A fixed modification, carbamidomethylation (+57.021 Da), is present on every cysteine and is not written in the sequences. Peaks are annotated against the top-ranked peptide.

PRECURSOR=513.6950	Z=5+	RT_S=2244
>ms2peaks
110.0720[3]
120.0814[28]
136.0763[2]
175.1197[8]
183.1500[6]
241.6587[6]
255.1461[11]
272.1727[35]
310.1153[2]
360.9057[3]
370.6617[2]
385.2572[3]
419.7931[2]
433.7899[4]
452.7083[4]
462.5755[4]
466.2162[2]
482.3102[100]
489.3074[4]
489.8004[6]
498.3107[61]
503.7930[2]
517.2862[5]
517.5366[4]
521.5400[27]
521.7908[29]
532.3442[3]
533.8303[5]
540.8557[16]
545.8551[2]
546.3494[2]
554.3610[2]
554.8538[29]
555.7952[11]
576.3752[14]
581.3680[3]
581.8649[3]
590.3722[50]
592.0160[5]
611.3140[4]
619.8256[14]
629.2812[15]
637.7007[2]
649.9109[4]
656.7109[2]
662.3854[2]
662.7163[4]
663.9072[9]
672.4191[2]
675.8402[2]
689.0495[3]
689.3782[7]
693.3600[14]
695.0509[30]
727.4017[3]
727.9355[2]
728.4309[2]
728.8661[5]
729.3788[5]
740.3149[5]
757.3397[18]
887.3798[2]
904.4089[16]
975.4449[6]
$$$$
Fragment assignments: y1 +R = 175.12 | y2 +P = 272.17 | y3 +I = 385.26 | y4 +P = 482.31 | y4^2 = 241.66 | y9^2 = 555.80 | y10^2 +Q = 619.83 | y11^2 +F = 693.36 | y11^3 = 462.58 | b7^2 = 433.79 | b8^2 +E = 498.31 | b9^2 +I = 554.85 | b10^2 +A = 590.37 | b11^2 +F = 663.91 | b12^2 +Q = 727.94 | b14^3 +YR = 592.02 | b15^3 +H = 637.70 | b16^3 +G = 656.71 | b17^3 +D = 695.05 | b18^3 +P = 727.40 | y2-17 = 255.15 | y10-17^2 = 611.31 | b8-18^2 = 489.31 | b8-17^2 = 489.80 | b10-18^2 = 581.37 | int(HGD) = 310.12 | int(RHGD) = 466.22 | Imm-H = 110.07 | Imm-F = 120.08 | Imm-Y = 136.08 | b10-18^2 13C = 581.86 | b12^2 13C = 728.43
Suggested sequence: QRRKLIAEIAFQYRHGDPIPR (99%)
Modifications: none
Elemental formula: C115H186N38O29
Monoisotopic mass: 2563.4248 Da
Error: +5.4 ppm
Explained intensity: 67%
Cleavages seen: 13 of 20
Protein match: Tyrosine 3-monooxygenase (TH, P07101)
Protein positions: 232-252
Species: Homo sapiens
Order not fixed by the main ion series: Q1-A7, Y13-R14

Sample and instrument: Derived from Homo sapiens. The protease used was trypsin. Spectra were acquired by HCD fragmentation.